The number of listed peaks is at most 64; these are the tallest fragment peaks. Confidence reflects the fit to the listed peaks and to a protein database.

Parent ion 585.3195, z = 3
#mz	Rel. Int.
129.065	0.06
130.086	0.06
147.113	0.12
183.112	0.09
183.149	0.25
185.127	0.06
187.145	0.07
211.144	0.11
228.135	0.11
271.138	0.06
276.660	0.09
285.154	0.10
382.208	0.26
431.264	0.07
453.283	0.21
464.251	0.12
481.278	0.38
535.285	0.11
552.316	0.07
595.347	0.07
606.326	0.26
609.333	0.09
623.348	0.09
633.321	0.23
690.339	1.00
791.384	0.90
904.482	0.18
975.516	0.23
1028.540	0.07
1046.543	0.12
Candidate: AGVPLGNVAALTGSDNAVK (confidence 99%)
Modifications: none | Intensity explained: 80% | Protein match: Glucosamine/galactosamine-6-phosphate isomerase domain-containing protein (CHLRE_08g370650v5, A0A2K3DH97) | Protein's organism: Chlamydomonas reinhardtii | Neutral mass: 1752.937 Da | Stretches of unproven order: A1-G2, P4-N7, S14-D15, N16-V18
Peak identities:
| m/z | ion |
|---|---|
| 147.113 | y1 |
| 431.264 | y4 |
| 633.321 | y6 |
| 690.339 | y7 |
| 791.384 | y8 |
| 904.482 | y9 |
| 975.516 | y10 |
| 1046.543 | y11 |
| 129.065 | b2 |
| 228.135 | b3 |
| 609.333 | b7 |
| 130.086 | y1-NH3 |
| 1028.540 | y11-H2O |
| 183.149 | int(PL-CO) |
| 185.127 | int(AL) |
| 211.144 | int(PL) |
| 271.138 | int(GNV) |
| 285.154 | int(LGN) |
| 382.208 | int(PLGN) |
| 481.278 | int(PLGNV) |
| 552.316 | int(PLGNVA) |

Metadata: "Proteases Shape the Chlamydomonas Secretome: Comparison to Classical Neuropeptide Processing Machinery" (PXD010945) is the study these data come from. Source organism: Chlamydomonas reinhardtii. Sample conditions: material: soluble secretome of mating gametes; extract: SDS-PAGE gel slice, tryptic digest. The proteins were cleaved with trypsin. Recorded on Orbitrap Fusion.